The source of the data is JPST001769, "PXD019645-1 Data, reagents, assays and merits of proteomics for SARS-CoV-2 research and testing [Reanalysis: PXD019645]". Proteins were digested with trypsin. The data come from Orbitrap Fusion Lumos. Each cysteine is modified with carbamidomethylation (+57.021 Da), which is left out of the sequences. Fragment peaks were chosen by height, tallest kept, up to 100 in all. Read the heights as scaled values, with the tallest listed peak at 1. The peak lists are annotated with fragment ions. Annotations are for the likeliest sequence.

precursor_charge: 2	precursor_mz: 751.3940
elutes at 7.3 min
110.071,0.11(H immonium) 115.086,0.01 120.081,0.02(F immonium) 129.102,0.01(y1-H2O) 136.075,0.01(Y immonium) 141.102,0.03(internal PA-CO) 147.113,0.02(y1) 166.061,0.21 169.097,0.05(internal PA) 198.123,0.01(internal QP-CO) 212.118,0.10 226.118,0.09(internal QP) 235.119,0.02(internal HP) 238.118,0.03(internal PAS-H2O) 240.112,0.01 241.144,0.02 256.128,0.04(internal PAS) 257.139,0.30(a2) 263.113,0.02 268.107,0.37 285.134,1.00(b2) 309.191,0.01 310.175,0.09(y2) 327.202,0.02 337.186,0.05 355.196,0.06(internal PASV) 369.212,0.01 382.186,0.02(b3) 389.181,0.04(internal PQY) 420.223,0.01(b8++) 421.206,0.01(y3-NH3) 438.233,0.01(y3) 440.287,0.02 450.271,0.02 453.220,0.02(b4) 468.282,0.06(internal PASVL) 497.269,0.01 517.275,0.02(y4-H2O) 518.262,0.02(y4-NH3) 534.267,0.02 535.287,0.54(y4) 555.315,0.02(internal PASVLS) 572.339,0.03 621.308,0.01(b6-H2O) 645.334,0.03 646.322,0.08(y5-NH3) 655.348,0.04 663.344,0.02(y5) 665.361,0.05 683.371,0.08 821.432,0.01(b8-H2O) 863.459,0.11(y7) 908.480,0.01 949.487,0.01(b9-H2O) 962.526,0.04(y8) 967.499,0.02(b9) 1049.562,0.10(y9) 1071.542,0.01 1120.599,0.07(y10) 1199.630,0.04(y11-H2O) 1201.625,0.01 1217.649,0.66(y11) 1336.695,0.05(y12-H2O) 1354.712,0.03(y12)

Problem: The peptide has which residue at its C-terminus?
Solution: K = lysine.

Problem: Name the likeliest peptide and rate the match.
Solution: FHPASVLSQPQYK
Confidence: confident, 99%
Close rivals: none close

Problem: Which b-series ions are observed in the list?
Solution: b2, b3, b4, b8 and b9.

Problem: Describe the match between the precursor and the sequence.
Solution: The computed m/z is 751.3935; the error is therefore +0.6 ppm.

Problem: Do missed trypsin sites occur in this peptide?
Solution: None present.